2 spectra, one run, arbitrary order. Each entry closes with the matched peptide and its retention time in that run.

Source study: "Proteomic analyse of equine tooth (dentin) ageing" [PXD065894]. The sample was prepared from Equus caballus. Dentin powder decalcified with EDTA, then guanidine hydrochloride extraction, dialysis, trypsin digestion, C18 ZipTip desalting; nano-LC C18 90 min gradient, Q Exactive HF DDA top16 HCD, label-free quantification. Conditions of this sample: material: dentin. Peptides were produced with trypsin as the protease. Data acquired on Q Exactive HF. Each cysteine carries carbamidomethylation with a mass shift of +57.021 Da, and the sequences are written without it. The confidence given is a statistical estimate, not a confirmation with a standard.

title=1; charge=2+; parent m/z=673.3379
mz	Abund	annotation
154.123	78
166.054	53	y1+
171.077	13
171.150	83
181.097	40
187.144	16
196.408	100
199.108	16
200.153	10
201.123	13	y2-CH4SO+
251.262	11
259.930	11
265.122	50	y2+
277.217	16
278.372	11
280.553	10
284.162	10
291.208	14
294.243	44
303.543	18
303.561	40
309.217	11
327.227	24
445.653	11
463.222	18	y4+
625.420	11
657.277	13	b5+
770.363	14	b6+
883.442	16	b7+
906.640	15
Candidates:
  HEFGWILPTVM(+15.99), probability 0.99
Retention time: 70.9 min

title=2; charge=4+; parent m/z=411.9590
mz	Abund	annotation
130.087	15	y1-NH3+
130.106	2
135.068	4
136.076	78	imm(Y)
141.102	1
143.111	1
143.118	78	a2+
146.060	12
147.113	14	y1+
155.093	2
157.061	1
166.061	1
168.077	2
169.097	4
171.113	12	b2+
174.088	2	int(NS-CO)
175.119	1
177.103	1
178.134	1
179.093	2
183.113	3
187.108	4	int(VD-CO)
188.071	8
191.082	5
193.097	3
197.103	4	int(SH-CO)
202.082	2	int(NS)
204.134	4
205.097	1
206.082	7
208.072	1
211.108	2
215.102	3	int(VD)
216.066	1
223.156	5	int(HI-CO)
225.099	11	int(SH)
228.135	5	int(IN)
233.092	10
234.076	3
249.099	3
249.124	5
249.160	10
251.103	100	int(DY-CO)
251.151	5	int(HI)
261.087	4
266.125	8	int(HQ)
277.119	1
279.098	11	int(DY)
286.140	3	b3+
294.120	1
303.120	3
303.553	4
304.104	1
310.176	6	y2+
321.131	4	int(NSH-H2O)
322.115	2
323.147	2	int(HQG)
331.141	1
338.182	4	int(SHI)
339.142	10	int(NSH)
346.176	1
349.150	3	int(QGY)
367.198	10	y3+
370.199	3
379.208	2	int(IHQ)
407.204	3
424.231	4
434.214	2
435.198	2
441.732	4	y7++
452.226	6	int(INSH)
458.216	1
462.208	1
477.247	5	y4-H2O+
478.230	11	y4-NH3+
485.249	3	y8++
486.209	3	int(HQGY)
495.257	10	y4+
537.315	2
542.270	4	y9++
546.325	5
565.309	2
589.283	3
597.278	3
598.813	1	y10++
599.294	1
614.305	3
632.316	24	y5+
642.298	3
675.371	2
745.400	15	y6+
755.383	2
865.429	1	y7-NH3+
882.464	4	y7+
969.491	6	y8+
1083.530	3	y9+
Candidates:
  AVDYINSHIHQGYK, probability 0.99
Retention time: 32.2 min